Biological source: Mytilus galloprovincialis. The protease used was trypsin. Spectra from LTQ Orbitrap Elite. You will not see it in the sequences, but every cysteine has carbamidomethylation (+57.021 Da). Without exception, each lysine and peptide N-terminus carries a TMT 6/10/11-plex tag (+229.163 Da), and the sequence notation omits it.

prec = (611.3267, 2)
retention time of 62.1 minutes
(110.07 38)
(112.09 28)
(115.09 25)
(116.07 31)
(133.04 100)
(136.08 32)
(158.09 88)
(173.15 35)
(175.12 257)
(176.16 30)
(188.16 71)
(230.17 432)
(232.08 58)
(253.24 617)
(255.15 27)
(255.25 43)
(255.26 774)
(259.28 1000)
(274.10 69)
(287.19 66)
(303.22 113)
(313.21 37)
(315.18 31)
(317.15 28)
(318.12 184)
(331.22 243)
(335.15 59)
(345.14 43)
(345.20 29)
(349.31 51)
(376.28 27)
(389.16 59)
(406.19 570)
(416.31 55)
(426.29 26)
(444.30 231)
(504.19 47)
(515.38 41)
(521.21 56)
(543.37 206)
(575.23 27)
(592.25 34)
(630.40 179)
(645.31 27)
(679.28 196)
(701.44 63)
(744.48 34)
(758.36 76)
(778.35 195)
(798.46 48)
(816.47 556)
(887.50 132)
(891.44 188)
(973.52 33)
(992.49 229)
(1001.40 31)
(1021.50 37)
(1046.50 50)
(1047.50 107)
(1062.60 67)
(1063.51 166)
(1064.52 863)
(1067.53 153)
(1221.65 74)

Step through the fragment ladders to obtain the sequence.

For the precursor at m/z 611.3267 in charge state 2+, the neutral mass is 1220.639 Da.

y ladder, read from the C-terminal end, beginning with water plus a proton (19.018):
y1 175.12: +156.10 = R
y2 335.15: +160.03 = C(+57.02)
y3 406.19: +71.04 = A
y4 521.21: +115.02 = D
y5 592.25: +71.04 = A
y6 679.28: +87.03 = S
y7 778.35: +99.07 = V
y8 891.44: +113.09 = L/I
The gap from the last y ion to the whole peptide (MH+) is 330.21, which corresponds to T with the terminal +229.16

b ladder (N-terminus first), start = proton (1.007):
b1 331.22: +330.21 = T with the terminal +229.16
b2 444.30: +113.08 = L/I
b3 543.37: +99.07 = V
b4 630.40: +87.03 = S
b5 701.44: +71.04 = A
b6 816.47: +115.03 = D
b7 887.50: +71.03 = A
What is left from the last b ion to MH+ less water: 316.14 = perhaps C(+57.02) + R (order unknown)

Calculated mass 1220.639 Da; matched peptide TIVSADACR. The ladders do not distinguish L from I.

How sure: 99%
Peak identities: 112.09 (imm R-NH3), 133.04 (imm C(cam)), 158.09 (y1-NH3), 175.12 (y1), 230.17 (tag ion), 232.08 (internal AC), 274.10 (internal SAD), 303.22 (a1), 318.12 (y2-NH3), 331.22 (b1), 335.15 (y2), 345.14 (internal SADA), 389.16 (y3-NH3), 406.19 (y3), 416.31 (a2), 426.29 (b2-H2O), 444.30 (b2), 504.19 (y4-NH3), 515.38 (a3), 521.21 (y4), 543.37 (b3), 575.23 (y5-NH3), 592.25 (y5), 630.40 (b4), 679.28 (y6), 701.44 (b5), 778.35 (y7), 798.46 (b6-H2O), 816.47 (b6), 887.50 (b7), 891.44 (y8), 1221.65 (prec)